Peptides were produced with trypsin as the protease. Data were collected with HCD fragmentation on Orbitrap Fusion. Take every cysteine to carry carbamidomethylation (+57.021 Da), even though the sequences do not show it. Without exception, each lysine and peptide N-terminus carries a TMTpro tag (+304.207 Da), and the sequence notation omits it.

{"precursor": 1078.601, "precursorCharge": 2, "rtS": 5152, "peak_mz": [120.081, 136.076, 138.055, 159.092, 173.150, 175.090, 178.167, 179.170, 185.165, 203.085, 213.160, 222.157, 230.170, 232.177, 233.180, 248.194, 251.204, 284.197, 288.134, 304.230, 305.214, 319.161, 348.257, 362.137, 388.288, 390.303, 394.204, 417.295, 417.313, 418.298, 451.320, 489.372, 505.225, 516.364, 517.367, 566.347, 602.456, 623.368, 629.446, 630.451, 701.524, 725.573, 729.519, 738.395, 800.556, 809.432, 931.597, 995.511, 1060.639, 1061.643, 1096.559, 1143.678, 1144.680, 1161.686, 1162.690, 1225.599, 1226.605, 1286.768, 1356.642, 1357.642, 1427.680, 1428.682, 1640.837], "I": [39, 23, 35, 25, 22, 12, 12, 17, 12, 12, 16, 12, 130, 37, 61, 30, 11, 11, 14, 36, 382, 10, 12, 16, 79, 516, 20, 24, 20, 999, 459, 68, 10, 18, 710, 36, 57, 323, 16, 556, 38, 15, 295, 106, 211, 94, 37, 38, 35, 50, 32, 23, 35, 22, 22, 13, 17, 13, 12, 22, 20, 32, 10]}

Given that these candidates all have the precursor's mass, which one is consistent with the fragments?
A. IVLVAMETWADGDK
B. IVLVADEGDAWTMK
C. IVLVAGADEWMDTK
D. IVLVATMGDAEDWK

IVLVAMETWADGDK, choice A. Count the b and y ions that match: 18 for A, 8 for B, 8 for C and 8 for D.

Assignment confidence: very strong, 99%
Identified fragments: b1 (418.298); b2 (517.367); b3 (630.451); a1 (390.303); y1 (451.320); whole tag (305.214); y3 (623.368); b4 (729.519); b5 (800.556); y4 (738.395); y5 (809.432); a2 (489.372); a3 (602.456); y6 (995.511); a4 (701.524); b6 (931.597); y2 (566.347); b7 (1060.639); y10 iso1 (1428.682); y7 (1096.559); immonium W (159.092); b8-H2O (1143.678); b8 (1161.686); b8 iso1 (1162.690); y10 (1427.680); y8 iso1 (1226.605); int MET (362.137); int VL (213.160); int TW (288.134); y8 (1225.599); y9 (1356.642); int VL-CO (185.165); int AM (203.085); int AM-CO (175.090); int LVA (284.197)